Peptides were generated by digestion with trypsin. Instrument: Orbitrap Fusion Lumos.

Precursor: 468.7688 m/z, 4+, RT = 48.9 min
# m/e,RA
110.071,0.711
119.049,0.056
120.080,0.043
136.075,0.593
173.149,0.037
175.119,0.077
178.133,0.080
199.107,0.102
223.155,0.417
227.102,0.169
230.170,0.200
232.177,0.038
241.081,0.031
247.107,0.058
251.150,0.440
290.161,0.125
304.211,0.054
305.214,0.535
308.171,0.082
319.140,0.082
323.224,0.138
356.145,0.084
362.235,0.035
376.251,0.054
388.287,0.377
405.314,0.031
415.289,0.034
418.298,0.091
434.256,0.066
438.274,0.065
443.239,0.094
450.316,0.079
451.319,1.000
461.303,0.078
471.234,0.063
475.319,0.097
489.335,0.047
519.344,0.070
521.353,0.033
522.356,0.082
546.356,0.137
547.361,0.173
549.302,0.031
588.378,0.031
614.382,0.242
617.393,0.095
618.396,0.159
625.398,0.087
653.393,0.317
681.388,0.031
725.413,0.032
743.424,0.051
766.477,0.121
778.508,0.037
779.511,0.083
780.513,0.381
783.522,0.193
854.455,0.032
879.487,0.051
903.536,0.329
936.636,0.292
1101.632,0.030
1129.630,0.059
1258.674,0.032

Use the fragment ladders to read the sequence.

Given a precursor m/z of 468.7688 and a charge of 4+, the neutral mass equals 1871.046 Da.

Reading the y ions from the C-terminus, with water plus a proton (19.018) as the start:
y1 451.319: +432.301 = K(+304.21)
y2 614.382: +163.063 = Y
y3 743.424: +129.042 = E
Final y -> MH+: 1128.63 = a stretch of undetermined residues

b ions in order from the N-terminus, measured from a proton (1.007):
b2 251.150: +250.143 = a gap that could be H + L/I
b3 308.171: +57.021 = G
b4 471.234: +163.063 = Y
b5 903.536: +432.302 = K(+304.21)
b7 1129.630: +226.094 = a gap that could be E + P
b8 1258.674: +129.044 = E
Beyond the last b ion, up to the whole peptide (MH+, less water): 595.37 = a gap that could be K(+304.21) + Y

The steps fix [250.143]GYK(tmtpro)[226.094]EYK(tmtpro), where a mass stands for residues that they leave open.

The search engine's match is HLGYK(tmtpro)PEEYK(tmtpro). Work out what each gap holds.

- HL: calculated 250.143, observed 250.143
- PE: calculated 226.095, observed 226.094
Peptide mass: 1871.044 Da (calculated).

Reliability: 0.99
Fragment ions:
ion	m/z
imm(H)	110.07
imm(Y)	136.08
int PE-CO	199.11
a2	223.16
int PE	227.10
b2	251.15
b3-H2O	290.16
tag ion	305.21
b3	308.17
int PEE	356.15
a4	443.24
y1	451.32
b4	471.23
y2	614.38
int GYK(tmtpro)	653.39
y3-H2O	725.41
y3	743.42
int LGYK(tmtpro)	766.48
y4-H2O	854.46
b5	903.54
a7	1101.63
b7	1129.63
b8	1258.67